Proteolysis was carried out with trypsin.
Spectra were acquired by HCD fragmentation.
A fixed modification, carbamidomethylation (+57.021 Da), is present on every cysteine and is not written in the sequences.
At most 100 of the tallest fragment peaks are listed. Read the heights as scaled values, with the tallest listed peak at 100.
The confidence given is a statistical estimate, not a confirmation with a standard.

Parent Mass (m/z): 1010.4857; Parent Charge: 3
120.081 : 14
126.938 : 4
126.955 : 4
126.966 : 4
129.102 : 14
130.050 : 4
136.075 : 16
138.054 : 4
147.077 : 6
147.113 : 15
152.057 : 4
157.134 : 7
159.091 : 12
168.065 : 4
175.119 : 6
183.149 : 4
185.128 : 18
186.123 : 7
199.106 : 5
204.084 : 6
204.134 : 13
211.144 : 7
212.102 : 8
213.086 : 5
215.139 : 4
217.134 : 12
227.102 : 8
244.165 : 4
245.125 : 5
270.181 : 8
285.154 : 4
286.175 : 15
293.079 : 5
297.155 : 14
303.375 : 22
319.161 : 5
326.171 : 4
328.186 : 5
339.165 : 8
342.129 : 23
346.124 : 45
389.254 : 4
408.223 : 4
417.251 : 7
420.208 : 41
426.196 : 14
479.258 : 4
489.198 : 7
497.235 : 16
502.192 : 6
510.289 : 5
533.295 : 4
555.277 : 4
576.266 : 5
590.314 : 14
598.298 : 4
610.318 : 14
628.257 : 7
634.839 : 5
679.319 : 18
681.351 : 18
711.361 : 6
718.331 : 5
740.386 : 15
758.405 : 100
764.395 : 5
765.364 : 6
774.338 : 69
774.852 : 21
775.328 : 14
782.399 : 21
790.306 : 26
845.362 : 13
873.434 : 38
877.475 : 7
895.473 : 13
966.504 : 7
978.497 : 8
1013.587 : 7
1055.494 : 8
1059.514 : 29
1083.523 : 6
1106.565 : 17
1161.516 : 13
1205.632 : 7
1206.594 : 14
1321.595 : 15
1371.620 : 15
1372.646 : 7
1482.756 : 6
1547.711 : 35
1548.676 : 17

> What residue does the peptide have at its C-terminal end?
That is lysine (K).

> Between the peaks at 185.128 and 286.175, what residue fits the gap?
For a gap of 101.047, the match is threonine (T), with residue mass 101.048.

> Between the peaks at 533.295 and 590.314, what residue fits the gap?
Observed 57.019, residue mass 57.021, matched to glycine (G).

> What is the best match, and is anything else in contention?
ALTPAQEAIAGTGGPFPEDFWDPAGITN(+0.98)GK, very high

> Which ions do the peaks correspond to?
immonium F at 120.081, y1-18 at 129.102, y1 at 147.113, a2 at 157.134, immonium W at 159.091, b2 at 185.128, y2-18 at 186.123, internal TP at 199.106, y2 at 204.134, internal GGP at 212.102, internal DP at 213.086, internal LT at 215.139, internal PE at 227.102, b3 at 286.175, internal PAQ at 297.155, y3 at 319.161, internal PED at 342.129, y4 at 420.208, internal PAQE at 426.196, internal FPED at 489.198, internal PAQEA at 497.235, y5 at 533.295, internal PAGITN(+0.98) at 555.277, y6 at 590.314, internal PAQEAI at 610.318, b7 at 711.361, y8-18 at 740.386, y8 at 758.405, b8-18 at 764.395, b8-17 at 765.364, b8 at 782.399, internal PEDFWD at 790.306, y9 at 873.434, b9-18 at 877.475, b9 at 895.473, y10 at 1059.514, b12-18 at 1106.565, y11 at 1206.594, y12 at 1321.595, y27^2 at 1372.646, b16 at 1482.756, y14 at 1547.711